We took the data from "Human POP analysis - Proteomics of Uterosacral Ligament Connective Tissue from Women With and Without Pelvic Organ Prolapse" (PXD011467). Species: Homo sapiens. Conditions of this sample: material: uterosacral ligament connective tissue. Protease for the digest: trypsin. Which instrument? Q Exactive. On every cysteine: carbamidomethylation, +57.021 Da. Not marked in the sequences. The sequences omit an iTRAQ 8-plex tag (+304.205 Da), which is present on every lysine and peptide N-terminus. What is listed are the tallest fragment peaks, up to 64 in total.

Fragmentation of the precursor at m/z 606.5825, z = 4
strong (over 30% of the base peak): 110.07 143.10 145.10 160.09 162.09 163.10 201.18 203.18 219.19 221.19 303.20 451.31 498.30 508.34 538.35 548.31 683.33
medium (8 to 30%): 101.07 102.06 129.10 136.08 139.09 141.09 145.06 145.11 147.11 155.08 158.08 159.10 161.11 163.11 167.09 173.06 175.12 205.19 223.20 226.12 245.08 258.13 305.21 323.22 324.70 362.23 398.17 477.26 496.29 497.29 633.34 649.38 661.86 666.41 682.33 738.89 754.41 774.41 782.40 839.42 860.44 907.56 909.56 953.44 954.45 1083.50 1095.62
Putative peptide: GDKGEP[Oxidation]GGPGADGVPGK 0.70
Precursor neutral mass: 2422.301 Da
Assigned peaks:
303.20 y3++
451.31 y1
508.34 y2
548.31 b5++
661.86 b8++
738.89 b10++
305.21 intact tag
909.56 b3
102.06 imm E
477.26 b2
860.44 b13++
774.41 b11++
633.34 b7++
226.12 internal PGA
398.17 internal PGADG
362.23 b1
1095.62 b5